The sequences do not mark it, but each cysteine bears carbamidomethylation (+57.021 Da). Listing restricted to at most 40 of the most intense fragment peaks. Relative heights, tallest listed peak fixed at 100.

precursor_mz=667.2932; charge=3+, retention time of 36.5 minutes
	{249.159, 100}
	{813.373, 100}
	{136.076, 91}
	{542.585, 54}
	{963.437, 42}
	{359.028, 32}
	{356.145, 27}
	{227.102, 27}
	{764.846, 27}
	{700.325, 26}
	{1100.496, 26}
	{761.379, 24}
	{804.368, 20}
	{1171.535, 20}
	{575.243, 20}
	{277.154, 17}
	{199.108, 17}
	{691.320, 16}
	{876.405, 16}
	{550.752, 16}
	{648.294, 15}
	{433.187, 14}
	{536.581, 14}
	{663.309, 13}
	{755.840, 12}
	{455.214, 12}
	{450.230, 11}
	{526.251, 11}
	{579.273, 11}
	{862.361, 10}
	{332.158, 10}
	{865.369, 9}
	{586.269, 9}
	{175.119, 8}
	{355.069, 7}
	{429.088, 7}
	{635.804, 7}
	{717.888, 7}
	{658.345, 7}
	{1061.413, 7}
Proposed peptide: YLPEEVAHSDIS[Phospho]ETSSR (secure)
Molecular formula: C81H127N22O35P | Theoretical neutral mass: 1998.8572 Da | Intensity explained: 78% | Bond coverage: 5 of 16
What each peak is: 136.076 imm. Y; 175.119 y1; 199.108 internal PE-CO; 227.102 internal PE; 249.159 a2; 277.154 b2; 332.158 y3-NH3; 356.145 internal PEE; 450.230 y4; 455.214 internal PEEV; 526.251 internal PEEVA; 550.752 y10-H3PO4 2+; 575.243 y15 3+; 579.273 y5; 586.269 y11-H3PO4 2+; 635.804 y12-H3PO4 2+; 648.294 y6-H3PO4; 663.309 internal PEEVAH; 700.325 y13-H3PO4 2+; 761.379 y7-H3PO4; 764.846 y14-H3PO4 2+; 813.373 y15-H3PO4 2+; 862.361 y15 2+; 876.405 y8-H3PO4; 963.437 y9-H3PO4; 1061.413 y9; 1100.496 y10-H3PO4; 1171.535 y11-H3PO4

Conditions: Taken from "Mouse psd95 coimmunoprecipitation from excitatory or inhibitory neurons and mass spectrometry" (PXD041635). This sample is of Mus musculus origin. Experimental condition: genotype: PSD95-GFP knock-in, Cre in CaMKII excitatory neurons; neuron type: excitatory; extract: GFP nanobody pull-down of PSD95 complexes. Protease used: trypsin. Mass spectrometer: LTQ. Fragmentation method: HCD.